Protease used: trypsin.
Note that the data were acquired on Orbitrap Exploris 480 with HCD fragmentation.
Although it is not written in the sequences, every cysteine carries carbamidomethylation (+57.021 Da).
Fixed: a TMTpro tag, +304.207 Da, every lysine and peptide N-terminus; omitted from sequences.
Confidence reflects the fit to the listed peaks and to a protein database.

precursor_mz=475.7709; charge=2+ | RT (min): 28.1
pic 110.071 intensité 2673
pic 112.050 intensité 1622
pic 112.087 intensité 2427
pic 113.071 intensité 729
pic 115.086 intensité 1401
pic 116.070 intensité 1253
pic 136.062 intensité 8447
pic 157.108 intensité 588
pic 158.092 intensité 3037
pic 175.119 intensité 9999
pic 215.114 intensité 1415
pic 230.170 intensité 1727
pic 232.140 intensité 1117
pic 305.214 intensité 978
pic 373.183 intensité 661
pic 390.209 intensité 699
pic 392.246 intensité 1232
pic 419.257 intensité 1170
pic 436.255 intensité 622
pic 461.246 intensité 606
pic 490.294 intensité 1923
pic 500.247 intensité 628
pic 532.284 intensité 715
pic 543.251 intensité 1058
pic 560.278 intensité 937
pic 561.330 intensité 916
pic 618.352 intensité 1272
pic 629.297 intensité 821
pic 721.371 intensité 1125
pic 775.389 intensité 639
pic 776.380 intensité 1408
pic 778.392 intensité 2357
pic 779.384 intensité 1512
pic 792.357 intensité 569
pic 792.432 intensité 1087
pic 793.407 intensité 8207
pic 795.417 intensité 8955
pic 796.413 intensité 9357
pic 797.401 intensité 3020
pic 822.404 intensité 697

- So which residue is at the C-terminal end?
  Arginine (R)

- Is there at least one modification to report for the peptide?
  No modifications to list.

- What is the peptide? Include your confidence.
  NAAGTGR (confidence 99%)

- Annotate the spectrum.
  y1 175.12
y1-NH3 158.09
R-NH3 immonium 112.09
b2 490.29
y2-NH3 215.11
b4 618.35
b1 419.26
y2 232.14
tag ion 305.21
b3 561.33
y6 532.28
y4 390.21
y4-NH3 373.18
y5 461.25
y1-H2O 157.11

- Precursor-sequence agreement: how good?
  That is an error of +0.7 ppm, since the calculated m/z is 475.7706.

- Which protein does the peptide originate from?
  Protein CASC3 (CASC3, O15234), residues 300 to 306.

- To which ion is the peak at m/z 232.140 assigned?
  At m/z 232.140: y2, corresponding to the last 2 residues (GR), charge 1+.